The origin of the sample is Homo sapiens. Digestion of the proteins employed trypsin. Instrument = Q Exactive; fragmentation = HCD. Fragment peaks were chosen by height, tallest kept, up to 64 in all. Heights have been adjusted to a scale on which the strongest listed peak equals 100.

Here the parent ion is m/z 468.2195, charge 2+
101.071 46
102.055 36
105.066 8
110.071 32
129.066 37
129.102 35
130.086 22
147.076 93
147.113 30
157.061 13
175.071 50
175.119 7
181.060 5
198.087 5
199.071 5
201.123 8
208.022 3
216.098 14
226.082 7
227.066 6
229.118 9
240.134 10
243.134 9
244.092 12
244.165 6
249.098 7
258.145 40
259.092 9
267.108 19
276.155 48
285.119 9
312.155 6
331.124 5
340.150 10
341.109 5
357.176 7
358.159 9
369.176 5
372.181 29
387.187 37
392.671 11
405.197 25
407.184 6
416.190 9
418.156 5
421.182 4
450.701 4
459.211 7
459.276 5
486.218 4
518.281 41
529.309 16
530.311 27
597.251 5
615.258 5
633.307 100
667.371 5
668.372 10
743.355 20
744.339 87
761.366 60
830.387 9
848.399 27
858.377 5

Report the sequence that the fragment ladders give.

A precursor at m/z 468.2195 with charge 2+ means a neutral mass of 934.424 Da.

We read the y series from the C-terminus, starting from water plus a proton (19.018):
y1 147.113: +128.095 = K
y2 276.155: +129.042 = E
y3 405.197: +129.042 = E
y4 518.281: +113.084 = L/I
y5 633.307: +115.026 = D
y6 761.366: +128.059 = Q
y7 848.399: +87.033 = S
Between the last y ion and the whole peptide (MH+): 87.03 = S

For the b series, read from the N-terminus and start from a proton (1.007):
b2 175.071: +174.064 = perhaps S + S
b4 418.156: +243.085 = tentatively D + Q, or E + N, or G + W, order unknown

Record: peptide SSQDLEEK, matched; mass 934.424 Da, calculated. Telling L from I takes more than these masses.

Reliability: 99%
Peaks accounted for: Imm-Q = 101.071, Imm-E = 102.055, y1-H2O = 129.102, y1-NH3 = 130.086, a2 = 147.076, y1 = 147.113, b2-H2O = 157.061, b2 = 175.071, SQ-H2O internal = 198.087, DL-CO internal = 201.123, SQ internal = 216.098, DL internal = 229.118, LE internal = 243.134, QD internal = 244.092, y2-H2O = 258.145, EE internal = 259.092, y2 = 276.155, b3-H2O = 285.119, SQD internal = 331.124, DLE-H2O internal = 340.150, QDL internal = 357.176, DLE internal = 358.159, y6-H2O++ = 372.181, y3-H2O = 387.187, y3 = 405.197, y7-NH3++ = 416.190, b4 = 418.156, precursor-H2O++ = 459.211, QDLE internal = 486.218, y4 = 518.281, y5 = 633.307, y6-H2O = 743.355, y6-NH3 = 744.339, y6 = 761.366, y7-H2O = 830.387, y7 = 848.399